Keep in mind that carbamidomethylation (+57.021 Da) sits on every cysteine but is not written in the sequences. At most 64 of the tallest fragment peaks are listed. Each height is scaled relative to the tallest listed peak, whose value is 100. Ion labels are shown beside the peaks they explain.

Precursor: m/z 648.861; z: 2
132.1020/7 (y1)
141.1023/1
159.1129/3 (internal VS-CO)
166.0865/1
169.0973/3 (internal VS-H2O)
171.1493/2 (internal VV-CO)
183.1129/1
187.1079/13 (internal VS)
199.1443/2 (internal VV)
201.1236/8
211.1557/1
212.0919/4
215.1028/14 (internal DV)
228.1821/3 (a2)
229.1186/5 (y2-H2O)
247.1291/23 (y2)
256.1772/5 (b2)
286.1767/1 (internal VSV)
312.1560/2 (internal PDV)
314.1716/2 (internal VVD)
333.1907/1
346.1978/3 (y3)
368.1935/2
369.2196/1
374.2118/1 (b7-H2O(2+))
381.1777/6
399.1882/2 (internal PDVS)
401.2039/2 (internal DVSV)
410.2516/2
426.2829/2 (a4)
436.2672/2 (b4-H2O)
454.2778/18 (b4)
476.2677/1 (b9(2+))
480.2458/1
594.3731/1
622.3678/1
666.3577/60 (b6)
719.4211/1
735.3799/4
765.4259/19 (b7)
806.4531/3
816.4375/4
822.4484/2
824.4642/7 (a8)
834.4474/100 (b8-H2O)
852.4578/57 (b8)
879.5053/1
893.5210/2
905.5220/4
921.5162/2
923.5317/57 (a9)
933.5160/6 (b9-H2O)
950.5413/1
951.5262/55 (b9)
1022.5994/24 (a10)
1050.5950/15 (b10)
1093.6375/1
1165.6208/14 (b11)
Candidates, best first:
- RVPTPDVSVVDL 99%
Formula: C57H97N15O19
Theoretical neutral mass: 1295.7085 Da
Intensity explained: 90%
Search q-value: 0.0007
Observed mass: 1295.707 Da

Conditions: Source organism: Caenorhabditis elegans. Conditions of this sample: strain: syp-4::ha(ie29); gfp::cosa-1(meIs8); genotype: HA-tagged SYP-4, GFP-tagged COSA-1; material: meiotic nuclei from germline; time: young adult (48 hours after L1); medium: peptone-enriched nematode growth medium with E. coli OP50; treatment: bait: anti-HA antibody (SYP-4::HA); extract: anti-HA immunoprecipitation, in-gel digestion. The peptides come from proteins digested with chymotrypsin.